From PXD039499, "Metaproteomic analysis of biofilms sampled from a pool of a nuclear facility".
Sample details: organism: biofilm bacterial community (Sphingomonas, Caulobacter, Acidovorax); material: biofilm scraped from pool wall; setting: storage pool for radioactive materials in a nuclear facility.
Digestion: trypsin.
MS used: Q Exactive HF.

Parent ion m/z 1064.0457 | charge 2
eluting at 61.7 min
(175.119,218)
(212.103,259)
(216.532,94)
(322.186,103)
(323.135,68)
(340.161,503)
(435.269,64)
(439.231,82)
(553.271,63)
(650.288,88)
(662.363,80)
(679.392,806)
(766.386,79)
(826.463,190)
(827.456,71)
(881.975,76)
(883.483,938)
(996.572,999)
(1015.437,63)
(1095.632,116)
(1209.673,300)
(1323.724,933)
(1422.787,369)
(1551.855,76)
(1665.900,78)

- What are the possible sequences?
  {"SDYPNQVNNVIGFPFIFR": "90%"}

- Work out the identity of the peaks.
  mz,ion
175.119,y1
212.103,int(PN)
322.186,y2
340.161,int(PNQ)
435.269,y3
439.231,int(PNQV)
553.271,int(PNQVN)
662.363,y11^2
679.392,y5
826.463,y6
883.483,y7
996.572,y8
1095.632,y9
1209.673,y10
1323.724,y11
1422.787,y12

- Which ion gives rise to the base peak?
  Peak at m/z 996.572, assigned y8: the last 8 residues (IGFPFIFR), charge 1+.

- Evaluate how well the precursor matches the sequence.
  With a calculated m/z of 1064.0365, the error comes to +8.6 ppm.

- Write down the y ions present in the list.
  y1, y2, y3, y5, y6, y7, y8, y9, y10, y11 and y12.